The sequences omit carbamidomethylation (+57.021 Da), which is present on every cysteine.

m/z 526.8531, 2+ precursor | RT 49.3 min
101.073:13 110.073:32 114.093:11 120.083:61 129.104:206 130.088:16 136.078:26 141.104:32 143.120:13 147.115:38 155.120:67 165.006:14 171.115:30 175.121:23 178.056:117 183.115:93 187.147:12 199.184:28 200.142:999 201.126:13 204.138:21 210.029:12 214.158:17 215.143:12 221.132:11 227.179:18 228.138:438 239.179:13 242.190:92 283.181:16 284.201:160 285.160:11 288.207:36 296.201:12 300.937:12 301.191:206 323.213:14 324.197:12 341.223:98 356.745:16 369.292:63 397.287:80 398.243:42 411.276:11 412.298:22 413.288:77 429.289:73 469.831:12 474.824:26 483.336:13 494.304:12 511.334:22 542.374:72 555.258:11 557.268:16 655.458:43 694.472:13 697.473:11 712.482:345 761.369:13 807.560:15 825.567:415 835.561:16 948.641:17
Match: NILGLLKPGK
Match confidence: confident, 99%
Formula: C49H89N13O12 | Theoretical neutral mass: 1051.6754 Da | Mass error: +15.5 ppm | Neutral mass: 1051.692 Da
Marked peaks: 129.104 (y1-H2O) | 130.088 (y1-NH3) | 143.120 (LG-CO internal) | 147.115 (y1) | 171.115 (LG internal) | 199.184 (IL-CO internal) | 200.142 (a2) | 204.138 (y2) | 227.179 (IL internal) | 228.138 (b2) | 242.190 (LK internal) | 283.181 (y3-H2O) | 284.201 (ILG internal) | 301.191 (y3) | 323.213 (b3-H2O) | 324.197 (b3-NH3) | 341.223 (b3) | 356.745 (y7²⁺) | 397.287 (ILGL internal) | 398.243 (b4) | 411.276 (y4-H2O) | 412.298 (GLLK internal) | 413.288 (y8²⁺) | 429.289 (y4) | 469.831 (y9²⁺) | 483.336 (a5) | 494.304 (b5-NH3) | 511.334 (b5) | 542.374 (y5) | 655.458 (y6) | 712.482 (y7) | 825.567 (y8)

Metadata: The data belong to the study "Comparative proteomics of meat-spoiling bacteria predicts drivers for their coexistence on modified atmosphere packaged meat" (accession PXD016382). Sample conditions: material: bacterial cells; medium: meat simulation medium; time: exponential growth phase. Proteolysis was carried out with trypsin. Instrument: Q Exactive HF-X (fragmentation by HCD).